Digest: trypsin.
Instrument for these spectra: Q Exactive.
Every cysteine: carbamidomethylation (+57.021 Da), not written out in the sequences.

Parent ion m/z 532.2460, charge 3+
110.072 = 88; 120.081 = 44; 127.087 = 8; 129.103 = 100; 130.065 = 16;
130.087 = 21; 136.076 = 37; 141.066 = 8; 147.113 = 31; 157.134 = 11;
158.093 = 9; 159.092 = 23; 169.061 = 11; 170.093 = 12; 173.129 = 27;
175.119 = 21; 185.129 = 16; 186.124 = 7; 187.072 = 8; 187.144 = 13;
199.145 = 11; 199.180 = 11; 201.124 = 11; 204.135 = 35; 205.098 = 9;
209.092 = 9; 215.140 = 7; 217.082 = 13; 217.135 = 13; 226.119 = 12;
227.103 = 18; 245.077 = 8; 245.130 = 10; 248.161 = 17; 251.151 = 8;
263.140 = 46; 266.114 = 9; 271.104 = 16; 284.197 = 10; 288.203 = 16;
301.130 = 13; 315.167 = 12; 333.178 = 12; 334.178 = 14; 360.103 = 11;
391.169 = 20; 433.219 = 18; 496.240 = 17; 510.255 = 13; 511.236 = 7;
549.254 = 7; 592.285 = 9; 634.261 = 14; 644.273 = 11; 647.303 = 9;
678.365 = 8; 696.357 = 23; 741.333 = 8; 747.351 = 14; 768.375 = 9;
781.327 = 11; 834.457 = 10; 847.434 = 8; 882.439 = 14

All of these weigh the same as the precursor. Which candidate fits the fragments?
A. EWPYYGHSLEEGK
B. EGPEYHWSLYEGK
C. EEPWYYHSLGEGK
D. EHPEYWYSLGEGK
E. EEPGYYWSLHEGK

Best fit: B

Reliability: 0.99
Peak labels:
ion	m/z
imm(H)	110.072
y1-H2O	129.103
y1-NH3	130.087
imm(Y)	136.076
y1	147.113
imm(W)	159.092
b2-H2O	169.061
y2-H2O	186.124
b2	187.072
y2	204.135
b3-H2O	266.114
y3-H2O	315.167
y3	333.178
y4	496.240
y8++	510.255
y10-H2O++	647.303
y6	696.357
y7	882.439